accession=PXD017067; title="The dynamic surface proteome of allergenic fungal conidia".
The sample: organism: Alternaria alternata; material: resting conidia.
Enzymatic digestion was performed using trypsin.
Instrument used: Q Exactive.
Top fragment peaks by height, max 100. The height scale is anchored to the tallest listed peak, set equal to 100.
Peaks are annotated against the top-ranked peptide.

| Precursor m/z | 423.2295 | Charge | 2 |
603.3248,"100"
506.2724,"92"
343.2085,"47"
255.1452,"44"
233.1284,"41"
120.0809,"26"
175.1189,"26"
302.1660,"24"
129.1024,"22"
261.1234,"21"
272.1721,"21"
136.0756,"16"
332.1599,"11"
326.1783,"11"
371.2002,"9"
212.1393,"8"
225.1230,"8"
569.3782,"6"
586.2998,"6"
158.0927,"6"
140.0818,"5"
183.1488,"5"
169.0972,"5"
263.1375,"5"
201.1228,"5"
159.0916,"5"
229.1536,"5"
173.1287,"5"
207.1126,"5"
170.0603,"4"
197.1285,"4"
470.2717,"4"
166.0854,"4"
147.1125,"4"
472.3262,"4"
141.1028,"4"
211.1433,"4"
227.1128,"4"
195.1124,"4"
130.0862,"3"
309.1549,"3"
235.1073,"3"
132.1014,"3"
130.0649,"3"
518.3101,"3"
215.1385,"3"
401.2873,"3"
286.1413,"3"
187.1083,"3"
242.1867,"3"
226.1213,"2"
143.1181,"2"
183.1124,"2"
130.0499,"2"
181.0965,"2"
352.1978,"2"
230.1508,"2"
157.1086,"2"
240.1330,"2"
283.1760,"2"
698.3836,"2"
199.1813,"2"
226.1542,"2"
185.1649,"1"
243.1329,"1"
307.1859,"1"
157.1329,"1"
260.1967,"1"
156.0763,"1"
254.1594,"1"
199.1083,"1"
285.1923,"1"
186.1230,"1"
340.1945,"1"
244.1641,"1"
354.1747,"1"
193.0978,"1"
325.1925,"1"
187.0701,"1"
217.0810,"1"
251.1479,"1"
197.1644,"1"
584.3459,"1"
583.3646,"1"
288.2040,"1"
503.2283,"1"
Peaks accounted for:
130.05 b1
136.08 immonium Y
141.10 int. AP-CO
157.11 y1-H2O
158.09 y1-NH3
169.10 int. AP
175.12 y1
183.15 int. LP-CO
207.11 int. YA-CO
211.14 int. LP
215.14 a2
225.12 b2-H2O
233.13 int. PY-CO
235.11 int. YA
243.13 b2
254.16 y2-H2O
255.15 y2-NH3
261.12 int. PY
272.17 y2
302.17 y5 2+
326.18 y3-NH3
332.16 int. PYA
343.21 y3
506.27 y4
586.30 y5-NH3
603.32 y5
Likeliest peptide: (ac)-SLPYAPR, 99%
Theoretical neutral mass: 844.4443 Da; Mass error: +0.2 ppm; Cleavages seen: 6 of 6; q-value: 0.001; Protein: aldehyde dehydrogenase (NAD(+)) (AA0117_g12184, A0A177D8S4); Residues the ladder does not order: none